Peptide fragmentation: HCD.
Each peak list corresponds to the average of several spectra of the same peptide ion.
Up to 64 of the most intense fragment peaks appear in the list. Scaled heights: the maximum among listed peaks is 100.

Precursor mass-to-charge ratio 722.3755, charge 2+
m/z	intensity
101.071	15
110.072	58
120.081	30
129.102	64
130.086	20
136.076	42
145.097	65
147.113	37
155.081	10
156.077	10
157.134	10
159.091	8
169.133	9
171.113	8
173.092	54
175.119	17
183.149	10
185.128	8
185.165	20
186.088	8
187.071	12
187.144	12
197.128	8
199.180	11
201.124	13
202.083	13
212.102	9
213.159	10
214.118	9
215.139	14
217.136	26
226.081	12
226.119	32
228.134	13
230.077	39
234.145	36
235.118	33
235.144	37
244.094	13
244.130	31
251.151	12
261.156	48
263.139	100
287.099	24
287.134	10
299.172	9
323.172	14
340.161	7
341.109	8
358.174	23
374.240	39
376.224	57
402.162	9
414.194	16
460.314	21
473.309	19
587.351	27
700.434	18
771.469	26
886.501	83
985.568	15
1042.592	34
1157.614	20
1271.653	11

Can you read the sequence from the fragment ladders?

Taking the precursor at m/z 722.3755 with its charge of 2+, we get a neutral mass of 1442.736 Da.

y fragments, read from the C-terminus, starting with one water and one proton (19.018):
y1 147.113: +128.095 = K
y2 261.156: +114.043 = N
y3 374.240: +113.084 = L/I
y4 473.309: +99.069 = V
y5 587.351: +114.042 = N
y6 700.434: +113.083 = L/I
y7 771.469: +71.035 = A
y8 886.501: +115.032 = D
y9 985.568: +99.067 = V
y10 1042.592: +57.024 = G
y11 1157.614: +115.022 = D
y12 1271.653: +114.039 = N
Difference between MH+ and the last y ion: 172.09 = tentatively A + T, order unknown

b fragments, read from the N-terminus, starting with one proton (1.007):
b2 173.092: +172.085 = tentatively A + T, order unknown
b3 287.134: +114.042 = N
b4 402.162: +115.028 = D

Reading, N- to C-terminus: [172.085]NDGVDALNVLNK (unresolved stretches are given as masses). I and L are not distinguished.

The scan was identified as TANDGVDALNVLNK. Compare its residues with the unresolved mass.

TA weighs 172.085, for the gap of 172.085.
Calculated mass 1442.737 Da; observed 1442.736 Da.

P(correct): 0.99
Annotation:
y1-H2O: 129.102
y1-NH3: 130.086
a2: 145.097
y1: 147.113
b2-H2O: 155.081
b2: 173.092
y2-NH3: 244.130
y2: 261.156
internal NDG: 287.099
b3: 287.134
internal ALN: 299.172
y3: 374.240
b4: 402.162
internal DALN: 414.194
y4: 473.309
y5: 587.351
y6: 700.434
y7: 771.469
y8: 886.501
y9: 985.568
y10: 1042.592
y11: 1157.614
y12: 1271.653